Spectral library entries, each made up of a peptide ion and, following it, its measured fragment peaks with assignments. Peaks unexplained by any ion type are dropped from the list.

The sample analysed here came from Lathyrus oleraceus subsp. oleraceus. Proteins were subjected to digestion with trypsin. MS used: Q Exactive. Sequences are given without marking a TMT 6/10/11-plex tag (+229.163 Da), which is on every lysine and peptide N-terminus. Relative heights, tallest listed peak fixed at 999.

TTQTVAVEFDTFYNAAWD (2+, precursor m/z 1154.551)
> 120.081 357 [F immonium]
> 136.076 166 [Y immonium]
> 159.092 113 [W immonium]
> 171.113 46 [int. VA]
> 186.087 114 [int. NA]
> 201.124 30 [int. TV]
> 217.082 42 [int. DT]
> 221.128 29 [int. TF-CO]
> 229.118 73 [int. VE]
> 230.170 219 [intact tag]
> 231.113 43 [int. TF-H2O]
> 249.123 50 [int. TF]
> 257.125 33 [int. NAA]
> 263.102 37 [int. FD]
> 278.113 73 [int. YN]
> 320.124 47 [y2]
> 331.217 96 [b1]
> 346.140 120 [int. FDT-H2O]
> 349.150 99 [int. YNA]
> 364.150 36 [int. FDT]
> 432.266 59 [b2]
> 496.220 37 [int. FYNA]
> 532.330 35 [a3]
> 560.323 126 [b3]
> 633.377 49 [a4]
> 643.360 112 [b4-H2O]
> 661.370 422 [b4]
> 732.444 145 [a5]
> 742.430 214 [b5-H2O]
> 760.440 633 [b5]
> 813.471 32 [b6-H2O]
> 831.477 999 [b6]
> 902.548 31 [a7]
> 930.547 500 [b7]
> 1059.589 313 [b8]
> 1321.676 53 [b10]
Estimated probability: 99%

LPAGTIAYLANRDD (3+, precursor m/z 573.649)
> 136.076 663 [Y immonium]
> 207.113 92 [int. AY-CO]
> 230.170 582 [intact tag]
> 235.107 77 [int. AY]
> 249.160 108 [int. YL-CO]
> 277.155 70 [int. YL]
> 299.171 42 [int. LAN]
> 315.259 208 [a1]
> 343.254 732 [b1]
> 388.145 79 [y3-NH3]
> 405.173 41 [y3]
> 440.307 55 [b2]
> 457.215 43 [int. ANRD]
> 483.350 45 [a3]
> 502.188 77 [y4-NH3]
> 511.344 190 [b3]
> 519.215 105 [y4]
> 568.365 337 [b4]
> 590.252 531 [y5]
> 641.418 190 [a5]
> 651.402 609 [b5-H2O]
> 669.413 999 [b5]
> 703.336 351 [y6]
> 754.501 39 [a6]
> 782.498 168 [b6]
> 853.535 240 [b7]
> 866.400 257 [y7]
> 937.438 208 [y8]
Estimated probability: 99%

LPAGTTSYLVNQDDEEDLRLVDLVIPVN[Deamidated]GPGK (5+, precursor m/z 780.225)
> 136.076 479 [Y immonium]
> 155.081 37 [int. GP]
> 169.133 369 [int. PV-CO]
> 185.165 53 [int. LV-CO]
> 197.129 144 [int. PV]
> 201.123 40 [int. DL-CO]
> 213.160 32 [int. LV]
> 229.118 39 [int. DL]
> 230.170 303 [intact tag]
> 243.109 54 [int. NQ]
> 312.155 301 [int. PVN[Deamidated]]
> 315.259 110 [a1]
> 328.186 43 [int. LVD]
> 343.254 316 [b1]
> 369.176 68 [int. PVN[Deamidated]G]
> 376.275 140 [y1]
> 433.297 409 [y2]
> 440.306 38 [b2]
> 484.289 48 [int. RLVD]
> 511.344 98 [b3]
> 530.350 626 [y3]
> 568.366 181 [b4]
> 587.371 999 [y4]
> 641.418 56 [a5]
> 651.404 72 [b5-H2O]
> 669.412 197 [b5]
> 702.398 425 [y5]
> 752.451 163 [b6-H2O]
> 770.461 89 [b6]
> 801.468 96 [y6]
> 839.482 554 [b7-H2O]
> 857.492 282 [b7]
> 898.518 551 [y7]
> 992.562 52 [a8]
> 1002.545 192 [b8-H2O]
> 1020.557 323 [b8]
> 1133.641 182 [b9]
> 1232.710 39 [b10]
> 2674.341 265 [b22]
> 2787.412 50 [b23]
Estimated probability: 99%